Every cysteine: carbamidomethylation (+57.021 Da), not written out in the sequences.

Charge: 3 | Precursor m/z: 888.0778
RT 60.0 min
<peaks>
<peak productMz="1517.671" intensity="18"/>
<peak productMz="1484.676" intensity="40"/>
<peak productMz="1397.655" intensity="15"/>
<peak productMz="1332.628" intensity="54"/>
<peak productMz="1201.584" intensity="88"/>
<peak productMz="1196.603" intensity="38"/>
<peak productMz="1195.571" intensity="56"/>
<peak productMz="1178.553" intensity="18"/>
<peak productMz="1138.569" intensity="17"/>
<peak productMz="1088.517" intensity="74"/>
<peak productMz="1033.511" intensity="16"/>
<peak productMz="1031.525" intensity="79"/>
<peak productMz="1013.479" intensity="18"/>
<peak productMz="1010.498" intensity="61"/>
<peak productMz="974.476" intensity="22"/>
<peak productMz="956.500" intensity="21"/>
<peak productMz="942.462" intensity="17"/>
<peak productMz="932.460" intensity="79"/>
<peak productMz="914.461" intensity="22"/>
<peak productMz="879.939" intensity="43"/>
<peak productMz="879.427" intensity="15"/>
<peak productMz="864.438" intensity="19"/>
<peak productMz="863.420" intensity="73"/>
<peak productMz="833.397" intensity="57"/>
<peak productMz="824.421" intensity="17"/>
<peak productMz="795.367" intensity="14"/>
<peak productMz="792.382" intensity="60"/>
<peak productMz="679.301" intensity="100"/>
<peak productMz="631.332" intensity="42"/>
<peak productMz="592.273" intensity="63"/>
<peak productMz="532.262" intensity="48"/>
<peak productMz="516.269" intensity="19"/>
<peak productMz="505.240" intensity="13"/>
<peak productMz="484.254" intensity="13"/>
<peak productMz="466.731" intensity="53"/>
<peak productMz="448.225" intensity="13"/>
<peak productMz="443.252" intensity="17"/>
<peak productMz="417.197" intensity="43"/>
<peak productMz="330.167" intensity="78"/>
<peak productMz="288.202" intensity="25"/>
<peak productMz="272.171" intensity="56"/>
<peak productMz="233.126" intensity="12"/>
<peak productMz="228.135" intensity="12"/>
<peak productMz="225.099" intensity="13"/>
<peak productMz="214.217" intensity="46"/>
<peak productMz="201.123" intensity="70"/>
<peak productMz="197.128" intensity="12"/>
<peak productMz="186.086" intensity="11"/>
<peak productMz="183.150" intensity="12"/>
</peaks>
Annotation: 448.23 (y(3) +WDK) | 592.27 (y(5) +GS) | 679.30 (y(6) +S) | 792.38 (y(7) +L) | 863.42 (y(8) +A) | 1010.50 (y(9) +F) | 1138.57 (y(10) +Q) | 1195.57 (y(11) +G) | 1397.66 (y(13) +SD) | 1484.68 (y(14) +S) | 532.26 (b(5)) | 631.33 (b(6) +V) | 833.40 (b(8) +SD) | 417.20 (b(8)++) | 932.46 (b(9) +V) | 466.73 (b(9)++) | 1031.53 (b(10) +V) | 516.27 (b(10)++) | 1178.55 (b(11) +M[Oxidation]) | 914.46 (b(9)-H2O) | 186.09 (internal GQ) | 201.12 (internal LS) | 225.10 (internal HS)
Matches:
- GHSHIVSDVVM[Oxidation]SSDGQFALSGSWDK [0.99]
Mods: oxidation on M11
Intensity explained: 58%
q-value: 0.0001
Source protein: Small ribosomal subunit protein RACK1 (DPMN_025472, A0A9D4LPD0)
Residues: 57-81
Protein's organism: Dreissena polymorpha
Residues whose order the peaks leave open: G1-I5, S7-D8, S13-D14, G21-S22, W23-K25

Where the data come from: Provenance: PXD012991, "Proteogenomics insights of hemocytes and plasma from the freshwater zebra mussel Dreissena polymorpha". The sample was sourced from Dreissena polymorpha. Digestion: trypsin. Data acquired on Q Exactive.